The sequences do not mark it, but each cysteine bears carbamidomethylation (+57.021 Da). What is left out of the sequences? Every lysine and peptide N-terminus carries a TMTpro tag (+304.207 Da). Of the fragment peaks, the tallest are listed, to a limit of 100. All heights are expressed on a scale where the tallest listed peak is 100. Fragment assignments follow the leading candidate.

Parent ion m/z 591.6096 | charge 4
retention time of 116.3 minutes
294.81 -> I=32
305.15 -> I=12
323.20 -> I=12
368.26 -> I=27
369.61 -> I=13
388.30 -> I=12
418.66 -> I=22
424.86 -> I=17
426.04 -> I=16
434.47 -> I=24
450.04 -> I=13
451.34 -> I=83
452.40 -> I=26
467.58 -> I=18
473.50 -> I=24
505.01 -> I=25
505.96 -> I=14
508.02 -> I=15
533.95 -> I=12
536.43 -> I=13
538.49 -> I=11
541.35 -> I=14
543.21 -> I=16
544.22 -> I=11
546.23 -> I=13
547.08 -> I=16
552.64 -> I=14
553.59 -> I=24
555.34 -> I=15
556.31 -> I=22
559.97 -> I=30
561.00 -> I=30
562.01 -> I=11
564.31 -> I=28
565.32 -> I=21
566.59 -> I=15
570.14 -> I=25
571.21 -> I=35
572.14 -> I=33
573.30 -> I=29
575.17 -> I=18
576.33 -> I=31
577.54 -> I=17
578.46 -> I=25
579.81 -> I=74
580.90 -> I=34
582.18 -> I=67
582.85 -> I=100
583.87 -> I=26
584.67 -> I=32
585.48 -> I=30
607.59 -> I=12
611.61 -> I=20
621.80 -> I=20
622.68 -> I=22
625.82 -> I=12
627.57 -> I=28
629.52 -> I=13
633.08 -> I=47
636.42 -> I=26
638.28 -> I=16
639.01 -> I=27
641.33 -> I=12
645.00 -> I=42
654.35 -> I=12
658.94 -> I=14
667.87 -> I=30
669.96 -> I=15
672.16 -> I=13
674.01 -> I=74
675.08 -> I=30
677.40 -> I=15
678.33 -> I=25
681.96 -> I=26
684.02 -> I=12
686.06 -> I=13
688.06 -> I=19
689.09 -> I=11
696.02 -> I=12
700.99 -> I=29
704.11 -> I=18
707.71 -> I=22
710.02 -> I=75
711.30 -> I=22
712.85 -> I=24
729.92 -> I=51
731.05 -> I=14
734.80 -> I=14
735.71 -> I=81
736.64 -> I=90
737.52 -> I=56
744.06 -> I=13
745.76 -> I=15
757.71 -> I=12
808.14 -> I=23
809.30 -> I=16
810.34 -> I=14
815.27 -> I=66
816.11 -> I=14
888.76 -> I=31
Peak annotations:
| m/z | ion |
|---|---|
| 451.34 | y(1) |
| 294.81 | y(2)++ |
| 547.08 | y(6)++ |
| 636.42 | b(6)++ |
| 710.02 | b(7)++ |
| 815.27 | b(9)++ |
| 888.76 | b(10)++ |
| 452.40 | y(1) iso1 |
Candidate: KNYGVTFPIFHK
Match confidence: 99%
Calculated mass: 2362.3983 Da; Precursor error: +4.6 ppm; Share of listed intensity explained: 14%; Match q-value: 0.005; Protein: Probable glutathione peroxidase 8 (GPX8, Q8TED1); Residues: 128-139; Species: Homo sapiens

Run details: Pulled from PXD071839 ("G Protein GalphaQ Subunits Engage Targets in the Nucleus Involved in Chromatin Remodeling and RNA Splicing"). Sampled organism(s): Homo sapiens. The digestion used trypsin. The instrument was Orbitrap Fusion, and the fragmentation method was CID. Fragment masses are of low resolution, good to about 0.5 m/z.